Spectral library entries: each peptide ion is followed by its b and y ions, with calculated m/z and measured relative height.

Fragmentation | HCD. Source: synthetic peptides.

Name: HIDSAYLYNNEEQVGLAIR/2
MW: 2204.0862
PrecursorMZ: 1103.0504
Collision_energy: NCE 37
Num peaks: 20
175.119 456 y1
251.150 999 b2
359.240 140 y3
366.177 332 b3
453.209 193 b4
472.324 56 y4
524.246 310 b5
529.346 330 y5
628.414 152 y6
687.310 456 b6
756.473 209 y7
800.394 121 b7
885.515 193 y8
1014.558 142 y9
1128.601 245 y10
1242.644 425 y11
1405.707 643 y12
1518.791 326 y13
1681.854 229 y14
1954.950 251 y17

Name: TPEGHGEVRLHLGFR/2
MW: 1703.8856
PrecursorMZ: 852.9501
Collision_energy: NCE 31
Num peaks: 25
175.119 265 y1
199.108 40 b2
328.150 23 b3
379.209 44 y3
492.293 44 y4
499.306 35 y8^2
522.231 41 b5
579.252 33 b6
592.338 25 y10^2
607.307 30 b11^2
629.352 77 y5
660.868 87 y11^2
663.849 56 b12^2
689.379 999 y12^2
692.360 29 b13^2
708.295 114 b7
742.436 85 y6
753.900 178 y13^2
765.894 61 b14^2
802.426 154 y14^2
963.464 44 b9
997.605 94 y8
1076.548 26 b10
1213.607 44 b11
1530.781 64 b14

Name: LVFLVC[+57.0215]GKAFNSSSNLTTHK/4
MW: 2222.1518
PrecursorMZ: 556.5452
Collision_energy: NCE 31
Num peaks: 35
147.113 123 y1
213.160 999 b2
243.637 18 y4^2
284.172 159 y2
357.201 35 y6^2
360.228 379 b3
385.219 134 y3
400.717 86 y7^2
444.233 79 y8^2
473.312 42 b4
486.267 314 y4
487.749 65 y9^2
544.770 34 y10^2
551.267 125 y15^3
572.381 26 b5
584.290 368 y16^3
599.351 164 y5
621.984 163 y17^3
653.823 53 y12^2
668.858 28 b12^2
671.007 401 y18^3
713.394 208 y6
717.870 50 y13^2
746.381 336 y14^2
800.426 270 y7
826.396 939 y15^2
869.453 33 b16^2
875.931 984 y16^2
887.458 161 y8
932.473 230 y17^2
974.490 132 y9
1006.007 28 y18^2
1088.533 79 y10
1235.601 71 y11
1306.639 82 y12

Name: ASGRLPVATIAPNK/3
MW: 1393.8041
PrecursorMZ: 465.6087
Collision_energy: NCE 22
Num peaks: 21
131.081 154 y2^2
147.113 121 y1
159.076 175 b2
261.156 191 y2
271.668 200 y5^2
291.672 240 b6^2
322.192 160 y6^2
341.206 659 b7^2
357.711 222 y7^2
358.208 559 y3
376.724 485 b8^2
427.248 390 b9^2
429.246 999 y4
542.330 498 y5
618.875 233 y12^2
643.377 790 y6
662.391 304 y13^2
681.404 530 b7
714.414 688 y7
752.441 342 b8
853.489 274 b9

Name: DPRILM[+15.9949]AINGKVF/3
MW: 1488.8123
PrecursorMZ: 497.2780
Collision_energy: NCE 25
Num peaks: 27
166.086 310 y1
265.155 44 y2
282.661 31 y5^2
298.182 54 b5^2
339.203 62 y6^2
369.188 17 b3
371.699 863 b6^2
374.721 15 y7^2
407.218 623 b7^2
448.239 45 y8^2
450.271 234 y4
463.760 44 b8^2
482.272 102 b4
504.781 12 y9^2
520.781 10 b9^2
549.292 12 b10^2
564.314 999 y5
595.356 170 b5
613.340 13 b11^2
639.374 16 y11^2
662.874 93 b12^2
677.398 120 y6
742.392 153 b6
748.435 141 y7
813.429 565 b7
895.471 26 y8
926.513 34 b8